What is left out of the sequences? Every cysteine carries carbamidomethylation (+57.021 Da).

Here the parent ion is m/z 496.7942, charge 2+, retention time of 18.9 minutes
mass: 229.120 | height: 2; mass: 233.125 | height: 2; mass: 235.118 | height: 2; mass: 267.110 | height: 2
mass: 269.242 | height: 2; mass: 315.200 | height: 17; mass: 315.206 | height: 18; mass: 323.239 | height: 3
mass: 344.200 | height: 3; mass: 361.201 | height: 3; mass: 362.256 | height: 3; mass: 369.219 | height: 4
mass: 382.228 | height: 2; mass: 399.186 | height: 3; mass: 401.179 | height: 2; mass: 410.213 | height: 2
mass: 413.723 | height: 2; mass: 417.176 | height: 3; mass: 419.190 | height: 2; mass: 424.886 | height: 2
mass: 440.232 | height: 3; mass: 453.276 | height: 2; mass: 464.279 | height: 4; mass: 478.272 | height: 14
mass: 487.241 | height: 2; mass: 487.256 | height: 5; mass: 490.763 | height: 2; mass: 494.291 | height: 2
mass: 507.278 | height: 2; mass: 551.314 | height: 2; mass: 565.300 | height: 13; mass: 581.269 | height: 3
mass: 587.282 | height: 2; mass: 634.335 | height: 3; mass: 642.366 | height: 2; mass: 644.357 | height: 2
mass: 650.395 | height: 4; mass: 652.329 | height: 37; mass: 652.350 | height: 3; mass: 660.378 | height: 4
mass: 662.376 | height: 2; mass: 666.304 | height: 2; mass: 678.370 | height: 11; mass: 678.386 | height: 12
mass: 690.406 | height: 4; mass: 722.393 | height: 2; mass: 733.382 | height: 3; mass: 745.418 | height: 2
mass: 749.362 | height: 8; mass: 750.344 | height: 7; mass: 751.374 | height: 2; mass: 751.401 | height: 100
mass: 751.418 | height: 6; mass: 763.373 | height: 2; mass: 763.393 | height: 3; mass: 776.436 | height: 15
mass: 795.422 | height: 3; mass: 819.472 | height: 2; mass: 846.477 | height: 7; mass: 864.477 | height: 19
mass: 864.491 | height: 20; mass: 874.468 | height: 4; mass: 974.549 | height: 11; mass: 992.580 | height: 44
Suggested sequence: KIVSSYPAK
Probability correct: 99%
Alternatives: nothing close
Mods: none | Explained intensity: 57% | Bond coverage: 7 of 8 | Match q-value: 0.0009 | Observed mass: 991.574 Da | Residues the ladder does not order: P7-A8
Fragment assignments:
315.206: y3
323.239: b3-H2O
478.272: y4
565.300: y5
650.395: a6
652.329: y6
660.378: b6-H2O
678.386: b6
733.382: y7-H2O
751.401: y7
846.477: b8
864.477: y8
992.580: precursor

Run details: Species of origin: Chryseobacterium nematophagum. Conditions of this sample: material: culture supernatant (secreted proteins); genotype: wild type; time: overnight culture; extract: TCA precipitation. The digestion used trypsin. The mass spectrometer was timsTOF HT.